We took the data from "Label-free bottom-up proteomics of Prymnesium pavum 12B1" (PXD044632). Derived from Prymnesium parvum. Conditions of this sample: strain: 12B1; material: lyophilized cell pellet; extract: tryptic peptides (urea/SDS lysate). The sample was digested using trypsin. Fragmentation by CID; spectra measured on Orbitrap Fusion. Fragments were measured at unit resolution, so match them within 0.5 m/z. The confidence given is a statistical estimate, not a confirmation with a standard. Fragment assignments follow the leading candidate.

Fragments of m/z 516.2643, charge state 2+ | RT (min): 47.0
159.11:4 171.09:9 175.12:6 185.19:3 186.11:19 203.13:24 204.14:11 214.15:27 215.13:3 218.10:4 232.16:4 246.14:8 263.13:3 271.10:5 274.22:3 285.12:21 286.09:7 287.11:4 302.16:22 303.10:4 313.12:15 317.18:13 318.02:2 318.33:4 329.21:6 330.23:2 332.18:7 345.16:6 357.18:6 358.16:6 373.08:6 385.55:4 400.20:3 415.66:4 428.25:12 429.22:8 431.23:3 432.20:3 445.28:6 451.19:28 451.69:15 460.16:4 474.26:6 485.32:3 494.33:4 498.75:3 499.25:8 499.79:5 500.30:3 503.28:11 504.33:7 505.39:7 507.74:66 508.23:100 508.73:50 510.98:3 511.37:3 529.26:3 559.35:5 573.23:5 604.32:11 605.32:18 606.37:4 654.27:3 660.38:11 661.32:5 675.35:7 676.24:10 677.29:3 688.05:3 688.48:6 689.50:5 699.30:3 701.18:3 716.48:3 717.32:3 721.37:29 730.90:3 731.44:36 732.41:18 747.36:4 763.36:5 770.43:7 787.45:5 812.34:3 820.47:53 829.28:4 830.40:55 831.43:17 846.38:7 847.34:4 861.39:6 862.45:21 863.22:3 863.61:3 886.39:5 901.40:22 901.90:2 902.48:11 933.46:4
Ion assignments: {"y1 +R": 175.12, "y2 +A": 246.14, "y3 +A": 317.18, "y4 +W": 503.28, "y5 +T": 604.32, "y6 +A": 675.35, "y8 +DA": 861.39, "b2 +VA": 171.09, "b4 +DA": 357.18, "b5 +A": 428.25, "b6 +T": 529.26, "parent-H2O 2+": 507.74, "parent-NH3 2+": 508.23, "immonium W": 159.11}
Proposed peptides: {"VADAATWAAR": "very likely, 90%"}
Theoretical neutral mass: 1030.5196 Da
Matched intensity: 25%
Backbone bonds with an ion: 7 of 9
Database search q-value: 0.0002
Protein match: ABC transporter domain-containing protein (AB1Y20_015341, A0AB34K0K0)
Taxon: Prymnesium parvum
Order not fixed by the main ion series: V1-A2, D3-A4